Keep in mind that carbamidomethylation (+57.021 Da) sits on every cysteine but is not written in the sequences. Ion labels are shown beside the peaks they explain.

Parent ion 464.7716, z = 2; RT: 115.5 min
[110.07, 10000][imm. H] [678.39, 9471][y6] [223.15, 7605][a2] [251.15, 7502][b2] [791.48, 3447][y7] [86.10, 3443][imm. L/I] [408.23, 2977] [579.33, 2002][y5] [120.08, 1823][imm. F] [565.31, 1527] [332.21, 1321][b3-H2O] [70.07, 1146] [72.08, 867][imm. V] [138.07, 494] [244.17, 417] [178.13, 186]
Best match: HLVGSFRI, fairly high, 90%
PTMs: none; Chemical formula: C43H69N13O10; Calculated monoisotopic mass: 927.5290 Da; Precursor mass error: -0.4 ppm; Source protein: Methyl-accepting chemotaxis protein McpG (mcpG, Q88N45); Location: 617-624; Protein's organism: Pseudomonas putida; Neutral mass: 927.529 Da; Stretches of unproven order: G4-I8

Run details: Sample origin: Pseudomonas putida KT2440. Recorded for this sample: strain: PaW85 (KT2440 isogenic); material: whole cells; genotype: wild type; medium: M9 glucose + casamino acids; time: mid-log phase. Protease used: trypsin. Instrument = LTQ Orbitrap XL.